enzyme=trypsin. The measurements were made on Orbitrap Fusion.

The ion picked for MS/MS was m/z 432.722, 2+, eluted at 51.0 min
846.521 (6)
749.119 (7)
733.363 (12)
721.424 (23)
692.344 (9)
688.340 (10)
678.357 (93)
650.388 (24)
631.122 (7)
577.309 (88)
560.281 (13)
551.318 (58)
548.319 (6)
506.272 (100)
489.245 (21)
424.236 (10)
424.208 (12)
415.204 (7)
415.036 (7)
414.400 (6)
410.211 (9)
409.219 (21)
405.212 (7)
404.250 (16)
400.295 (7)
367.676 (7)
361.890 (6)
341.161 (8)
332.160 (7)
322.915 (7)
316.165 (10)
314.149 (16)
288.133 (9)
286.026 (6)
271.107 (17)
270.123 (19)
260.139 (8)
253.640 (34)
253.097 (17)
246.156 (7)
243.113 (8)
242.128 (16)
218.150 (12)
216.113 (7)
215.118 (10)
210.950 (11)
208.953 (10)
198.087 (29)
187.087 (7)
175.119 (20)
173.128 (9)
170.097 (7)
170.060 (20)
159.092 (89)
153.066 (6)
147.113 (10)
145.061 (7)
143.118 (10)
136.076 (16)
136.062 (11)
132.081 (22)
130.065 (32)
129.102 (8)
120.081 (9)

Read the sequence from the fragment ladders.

Precursor m/z = 432.722, charge = 2+, neutral mass = 863.429 Da.

y series, read from the C-terminus, starting from water plus a proton (19.018):
y1 175.119: +156.101 = R
y2 246.156: +71.037 = A
y3 409.219: +163.063 = Y
y4 506.272: +97.053 = P
y5 577.309: +71.037 = A
y6 678.357: +101.048 = T
Difference between MH+ and the last y ion: 186.08 = W

The match is WTAPYAR (calculated mass 863.429 Da).

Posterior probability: 0.99
Ions assigned: 175.119 (y1), 246.156 (y2), 409.219 (y3), 506.272 (y4), 253.640 (y4 2+), 577.309 (y5), 678.357 (y6), 288.133 (b2), 489.245 (y4-NH3), 560.281 (y5-NH3), 270.123 (b2-H2O), 341.161 (b3-H2O), 260.139 (a2), 424.208 (precursor-NH3 2+), 332.160 (int APY), 136.076 (Imm-Y), 159.092 (Imm-W)